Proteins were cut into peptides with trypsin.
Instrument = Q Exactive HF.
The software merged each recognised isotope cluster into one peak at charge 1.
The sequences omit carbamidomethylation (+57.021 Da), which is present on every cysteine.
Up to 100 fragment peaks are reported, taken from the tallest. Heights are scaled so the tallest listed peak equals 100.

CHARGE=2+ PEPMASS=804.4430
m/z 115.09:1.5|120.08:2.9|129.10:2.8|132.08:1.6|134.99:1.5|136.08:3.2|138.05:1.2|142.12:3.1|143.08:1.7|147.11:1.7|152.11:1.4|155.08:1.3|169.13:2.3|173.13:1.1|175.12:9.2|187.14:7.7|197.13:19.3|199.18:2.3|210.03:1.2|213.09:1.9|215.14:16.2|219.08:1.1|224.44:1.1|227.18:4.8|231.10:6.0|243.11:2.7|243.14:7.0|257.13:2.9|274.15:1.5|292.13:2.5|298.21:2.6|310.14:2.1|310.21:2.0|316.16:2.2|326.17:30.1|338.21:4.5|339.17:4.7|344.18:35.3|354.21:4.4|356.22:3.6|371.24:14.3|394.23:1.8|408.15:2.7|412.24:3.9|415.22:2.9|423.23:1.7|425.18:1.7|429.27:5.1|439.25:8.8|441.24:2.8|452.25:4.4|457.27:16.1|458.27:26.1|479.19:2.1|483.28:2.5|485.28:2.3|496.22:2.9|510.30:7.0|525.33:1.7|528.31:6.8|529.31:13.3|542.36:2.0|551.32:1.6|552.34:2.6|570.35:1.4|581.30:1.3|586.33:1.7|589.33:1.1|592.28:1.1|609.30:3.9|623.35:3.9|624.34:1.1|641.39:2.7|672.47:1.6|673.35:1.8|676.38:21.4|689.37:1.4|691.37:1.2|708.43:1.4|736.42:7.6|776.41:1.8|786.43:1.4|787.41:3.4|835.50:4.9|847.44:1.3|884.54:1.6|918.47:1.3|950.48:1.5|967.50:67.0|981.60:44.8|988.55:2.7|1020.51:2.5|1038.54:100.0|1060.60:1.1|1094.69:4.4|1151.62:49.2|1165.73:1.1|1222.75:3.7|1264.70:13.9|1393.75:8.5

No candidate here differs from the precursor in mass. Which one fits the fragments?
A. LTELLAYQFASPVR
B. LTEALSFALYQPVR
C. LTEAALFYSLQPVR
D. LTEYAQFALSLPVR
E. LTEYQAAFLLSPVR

A, i.e. LTELLAYQFASPVR. b and y ions matched to peaks: 15 for A, 8 for B, 7 for C, 7 for D and 8 for E.

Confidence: 99%
Assigned peaks:
| m/z | ion |
|---|---|
| 175.12 | y1+ |
| 371.24 | y3+ |
| 458.27 | y4+ |
| 529.31 | y5+ |
| 676.38 | y6+ |
| 967.50 | y8+ |
| 1038.54 | y9+ |
| 1151.62 | y10+ |
| 1264.70 | y11+ |
| 1393.75 | y12+ |
| 215.14 | b2+ |
| 344.18 | b3+ |
| 457.27 | b4+ |
| 570.35 | b5+ |
| 641.39 | b6+ |
| 354.21 | y3-NH3+ |
| 441.24 | y4-NH3+ |
| 787.41 | y7-NH3+ |
| 624.34 | y11-NH3++ |
| 197.13 | b2-H2O+ |
| 326.17 | b3-H2O+ |
| 439.25 | b4-H2O+ |
| 552.34 | b5-H2O+ |
| 187.14 | a2+ |
| 429.27 | a4+ |
| 542.36 | a5+ |
| 199.18 | internal-LL-CO |
| 213.09 | internal-TE-H2O |
| 227.18 | internal-LL |
| 231.10 | internal-TE |
| 243.14 | internal-EL |
| 292.13 | internal-YQ |
| 298.21 | internal-LLA |
| 338.21 | internal-ELL-H2O |
| 356.22 | internal-ELL |
| 120.08 | Imm-F |
| 136.08 | Imm-Y |